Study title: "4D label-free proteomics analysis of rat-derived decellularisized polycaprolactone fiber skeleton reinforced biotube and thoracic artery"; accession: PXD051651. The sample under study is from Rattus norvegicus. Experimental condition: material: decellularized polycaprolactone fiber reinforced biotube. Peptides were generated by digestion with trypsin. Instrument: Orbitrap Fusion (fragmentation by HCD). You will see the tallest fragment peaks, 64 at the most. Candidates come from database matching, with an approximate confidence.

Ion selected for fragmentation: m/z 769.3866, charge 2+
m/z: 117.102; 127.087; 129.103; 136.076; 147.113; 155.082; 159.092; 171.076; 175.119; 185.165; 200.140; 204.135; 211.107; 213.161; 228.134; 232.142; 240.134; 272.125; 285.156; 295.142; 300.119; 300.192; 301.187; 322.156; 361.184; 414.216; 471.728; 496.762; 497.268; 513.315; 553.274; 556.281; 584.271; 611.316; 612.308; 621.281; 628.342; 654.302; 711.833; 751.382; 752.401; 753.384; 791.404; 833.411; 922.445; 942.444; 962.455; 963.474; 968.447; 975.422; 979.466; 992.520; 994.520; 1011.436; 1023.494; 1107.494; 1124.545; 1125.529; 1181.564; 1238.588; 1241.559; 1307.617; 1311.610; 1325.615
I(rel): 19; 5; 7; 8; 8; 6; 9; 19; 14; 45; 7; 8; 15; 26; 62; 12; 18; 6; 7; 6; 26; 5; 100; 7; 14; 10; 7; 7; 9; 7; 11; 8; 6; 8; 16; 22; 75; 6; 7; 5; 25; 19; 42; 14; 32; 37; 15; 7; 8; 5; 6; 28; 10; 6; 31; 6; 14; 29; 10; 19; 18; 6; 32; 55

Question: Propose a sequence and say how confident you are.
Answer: LLSGGSTMYPGIADR [very high, 99%]

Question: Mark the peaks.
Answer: 628.342 -> y6, 791.404 -> y7, 922.445 -> y8, 1311.610 -> y13, 1023.494 -> y9, 175.119 -> y1, 361.184 -> y3, 497.268 -> b6-18, 611.316 -> y6-17, 136.076 -> Imm-Y, 584.271 -> y11(2+)

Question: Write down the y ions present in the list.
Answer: y1, y3, y6, y7, y8, y9, y11 and y13.